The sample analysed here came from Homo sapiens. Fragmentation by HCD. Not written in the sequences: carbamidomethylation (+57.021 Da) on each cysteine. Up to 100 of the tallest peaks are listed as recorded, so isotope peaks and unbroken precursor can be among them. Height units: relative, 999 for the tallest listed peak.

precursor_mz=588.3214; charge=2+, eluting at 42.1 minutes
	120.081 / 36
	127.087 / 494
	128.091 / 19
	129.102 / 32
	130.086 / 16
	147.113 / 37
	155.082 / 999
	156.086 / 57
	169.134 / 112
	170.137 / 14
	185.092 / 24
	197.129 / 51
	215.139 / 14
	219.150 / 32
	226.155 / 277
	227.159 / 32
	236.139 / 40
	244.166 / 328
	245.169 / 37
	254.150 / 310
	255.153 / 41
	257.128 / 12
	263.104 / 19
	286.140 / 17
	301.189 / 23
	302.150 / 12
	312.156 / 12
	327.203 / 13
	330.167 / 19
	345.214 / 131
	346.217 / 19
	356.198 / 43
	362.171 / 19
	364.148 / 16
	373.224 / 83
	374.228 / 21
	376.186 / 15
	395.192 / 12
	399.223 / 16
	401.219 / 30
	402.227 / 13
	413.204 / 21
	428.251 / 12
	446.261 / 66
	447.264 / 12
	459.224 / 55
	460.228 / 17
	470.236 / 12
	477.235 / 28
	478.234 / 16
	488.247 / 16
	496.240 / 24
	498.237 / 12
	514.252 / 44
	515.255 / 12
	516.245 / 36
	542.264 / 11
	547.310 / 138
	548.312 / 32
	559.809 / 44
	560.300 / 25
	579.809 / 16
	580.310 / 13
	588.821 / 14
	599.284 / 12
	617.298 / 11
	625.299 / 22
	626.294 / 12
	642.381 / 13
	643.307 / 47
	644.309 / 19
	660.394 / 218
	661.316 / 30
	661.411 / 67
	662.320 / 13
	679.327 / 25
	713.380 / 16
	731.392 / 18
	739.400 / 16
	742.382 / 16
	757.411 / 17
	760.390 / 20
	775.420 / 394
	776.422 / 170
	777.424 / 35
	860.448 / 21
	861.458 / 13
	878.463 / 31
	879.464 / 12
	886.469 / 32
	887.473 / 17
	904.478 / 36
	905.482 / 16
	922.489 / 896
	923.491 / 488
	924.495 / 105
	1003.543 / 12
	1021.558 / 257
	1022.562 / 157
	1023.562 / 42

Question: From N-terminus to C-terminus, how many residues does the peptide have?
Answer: Its length is 11 residues.

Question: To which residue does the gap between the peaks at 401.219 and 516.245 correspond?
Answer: A gap of 115.026 fits aspartate (D), residue mass 115.027.

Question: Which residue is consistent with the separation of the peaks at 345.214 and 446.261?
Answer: The residue matching the gap of 101.047 is threonine (T), residue mass 101.048.

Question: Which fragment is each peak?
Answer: 147.113 (y1 +K), 244.166 (y2 +P), 345.214 (y3 +T), 446.261 (y4 +T), 547.310 (y5 +T), 660.394 (y6 +L), 775.420 (y7 +D), 922.489 (y8 +F), 1021.558 (y9 +V), 559.809 (y10++ +P), 155.082 (b2 +GP), 254.150 (b3 +V), 401.219 (b4 +F), 516.245 (b5 +D), 129.102 (y1-H2O), 130.086 (y1-NH3), 327.203 (y3-H2O), 428.251 (y4-H2O), 642.381 (y6-H2O), 757.411 (y7-H2O), 904.478 (y8-H2O), 1003.543 (y9-H2O), 236.139 (b3-H2O), 498.237 (b5-H2O), 127.087 (a2), 226.155 (a3), 373.224 (a4), 488.247 (a5), 579.809 (precursor-NH3++), 169.134 (PV-CO internal), 197.129 (PV internal), 215.139 (LT internal), 263.104 (FD internal), 312.156 (DLT-H2O internal), 330.167 (DLT internal), 362.171 (VFD internal), 376.186 (FDL internal), 459.224 (PVFD internal), 477.235 (FDLT internal), 120.081 (imm F), 128.091 (a2 iso1), 156.086 (b2 iso1), 170.137 (PV-CO internal iso1), 227.159 (a3 iso1), 245.169 (y2 iso1), 255.153 (b3 iso1), 346.217 (y3 iso1), 374.228 (a4 iso1), 447.264 (y4 iso1), 460.228 (PVFD internal iso1), 478.234 (FDLT internal iso1), 548.312 (y5 iso1), 580.310 (precursor-NH3++ iso1), 776.422 (y7 iso1), 777.424 (y7 iso2), 905.482 (y8-H2O iso1), 923.491 (y8 iso1), 924.495 (y8 iso2), 1022.562 (y9 iso1), 1023.562 (y9 iso2)

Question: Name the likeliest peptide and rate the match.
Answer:
  GPVFDLTTTPK	very high, 99%

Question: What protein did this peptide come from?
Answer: Dihydropyrimidinase-related protein 3 (DPYSL3, Q14195), residues 501 to 511.